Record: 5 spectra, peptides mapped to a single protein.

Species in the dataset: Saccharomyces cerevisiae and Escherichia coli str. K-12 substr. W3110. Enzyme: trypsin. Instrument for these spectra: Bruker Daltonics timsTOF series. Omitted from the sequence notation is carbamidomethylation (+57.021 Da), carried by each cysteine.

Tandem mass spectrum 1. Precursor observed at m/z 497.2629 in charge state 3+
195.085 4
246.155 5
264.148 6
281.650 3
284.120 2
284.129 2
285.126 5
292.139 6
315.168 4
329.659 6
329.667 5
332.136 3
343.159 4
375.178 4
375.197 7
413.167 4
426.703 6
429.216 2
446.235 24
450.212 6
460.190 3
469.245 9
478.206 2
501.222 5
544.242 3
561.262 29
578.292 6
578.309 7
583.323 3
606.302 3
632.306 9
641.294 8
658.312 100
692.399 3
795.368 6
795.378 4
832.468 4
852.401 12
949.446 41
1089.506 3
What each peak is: int(GH) 195.085, y(2) 246.155, int(PGH) 292.139, int(KGE) 315.168, y(6)++ 329.659, y(3) 375.197, int(PDAE) 413.167, y(8)++ 426.703, y(4)-NH3 429.216, y(4) 446.235, y(5)-NH3 544.242, y(5) 561.262, y(12)++ 632.306, y(6)-NH3 641.294, y(6) 658.312, y(7) 795.378, b(8) 832.468, y(8) 852.401, y(9) 949.446
Sequence: LLKGEPGHPDAEAR, probability 0.99

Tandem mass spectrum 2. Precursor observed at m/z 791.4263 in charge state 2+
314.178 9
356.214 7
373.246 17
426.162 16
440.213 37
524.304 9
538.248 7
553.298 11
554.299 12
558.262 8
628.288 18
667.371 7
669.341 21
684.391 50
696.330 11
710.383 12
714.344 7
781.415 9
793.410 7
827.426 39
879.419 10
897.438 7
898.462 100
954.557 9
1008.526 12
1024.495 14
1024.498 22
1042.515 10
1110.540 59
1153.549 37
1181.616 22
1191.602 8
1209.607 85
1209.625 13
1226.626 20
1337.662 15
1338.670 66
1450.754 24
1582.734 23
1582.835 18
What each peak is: y(3)-NH3 356.214, y(3) 373.246, int(PDVQ) 440.213, int(PDVQL) 553.298, b(6) 628.288, y(6)-NH3 667.371, b(13)++ 669.341, y(6) 684.391, b(8) 827.426, b(9) 898.462, y(9) 954.557, b(11) 1110.540, a(12) 1181.616, b(12)-H2O 1191.602, b(12) 1209.607, b(13) 1337.662, b(14) 1450.754
Sequence: AIEQDAKAAPDVQLL, probability 0.99

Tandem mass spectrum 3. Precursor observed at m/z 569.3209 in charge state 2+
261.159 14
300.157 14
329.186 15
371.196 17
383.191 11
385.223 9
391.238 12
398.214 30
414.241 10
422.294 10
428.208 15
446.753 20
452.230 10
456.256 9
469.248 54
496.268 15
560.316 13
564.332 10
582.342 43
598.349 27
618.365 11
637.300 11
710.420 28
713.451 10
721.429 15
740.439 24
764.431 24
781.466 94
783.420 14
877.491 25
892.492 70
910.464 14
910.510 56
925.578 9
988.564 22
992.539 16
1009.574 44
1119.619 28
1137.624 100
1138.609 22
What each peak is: y(2) 261.159, int(AVE) 300.157, y(7)++ 391.238, y(3) 398.214, b(5) 428.208, y(8)-H2O++ 446.753, y(4)-NH3 452.230, y(4) 469.248, b(10)++ 496.268, precursor-H2O++ 560.316, y(6) 710.420, b(8) 740.439, y(7)-NH3 764.431, y(7) 781.466, b(9) 877.491, y(8)-H2O 892.492, y(8) 910.510, y(9)-NH3 992.539, y(9) 1009.574
Sequence: GAVEALKAHNK, probability 0.98

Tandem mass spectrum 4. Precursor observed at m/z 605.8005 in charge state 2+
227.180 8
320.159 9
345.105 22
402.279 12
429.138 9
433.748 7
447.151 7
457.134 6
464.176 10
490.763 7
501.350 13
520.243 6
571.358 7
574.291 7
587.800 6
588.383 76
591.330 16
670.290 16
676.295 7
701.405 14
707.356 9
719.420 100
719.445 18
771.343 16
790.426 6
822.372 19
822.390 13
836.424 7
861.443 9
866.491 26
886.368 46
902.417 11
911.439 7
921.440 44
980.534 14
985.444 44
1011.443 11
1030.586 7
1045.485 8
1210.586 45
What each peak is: b(3) 345.105, y(3) 402.279, y(7)++ 433.748, y(8)++ 490.763, y(4) 501.350, y(5)-NH3 571.358, y(5) 588.383, y(6)-H2O 701.405, y(6) 719.420, y(7) 866.491, y(8) 980.534, precursor 1210.586
Sequence: DDNFMSVVRK, probability 0.99

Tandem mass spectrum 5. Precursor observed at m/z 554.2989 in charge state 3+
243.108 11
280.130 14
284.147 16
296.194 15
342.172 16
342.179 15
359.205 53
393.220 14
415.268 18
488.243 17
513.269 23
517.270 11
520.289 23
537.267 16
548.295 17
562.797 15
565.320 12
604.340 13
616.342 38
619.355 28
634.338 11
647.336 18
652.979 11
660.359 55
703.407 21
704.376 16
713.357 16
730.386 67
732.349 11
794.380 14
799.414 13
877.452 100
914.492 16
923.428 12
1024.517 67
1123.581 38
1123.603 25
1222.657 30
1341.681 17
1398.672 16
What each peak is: b(2) 243.108, int(VPV) 296.194, b(3) 342.179, y(3) 359.205, y(4) 488.243, b(5)-H2O 520.289, precursor-H2O+++ 548.295, y(5) 616.342, b(6)-H2O 619.355, y(11)++ 660.359, int(PVVFFN) 704.376, y(6)-NH3 713.357, y(6) 730.386, y(7) 877.452, y(8) 1024.517, y(9) 1123.581, y(10) 1222.657
Sequence: QNVPVVFFNKEPSR, probability 0.99

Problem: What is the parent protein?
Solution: D-galactose/methyl-galactoside binding periplasmic protein MglB (mglB, P0AEE5, Escherichia coli).

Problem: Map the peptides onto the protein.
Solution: DDNFMSVVRK (36-45), AIEQDAKAAPDVQLL (46-60), QNVPVVFFNKEPSR (106-119), LLKGEPGHPDAEAR (168-181), GAVEALKAHNK (240-250).

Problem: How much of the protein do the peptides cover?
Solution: They cover 64 of 332 residues (19%).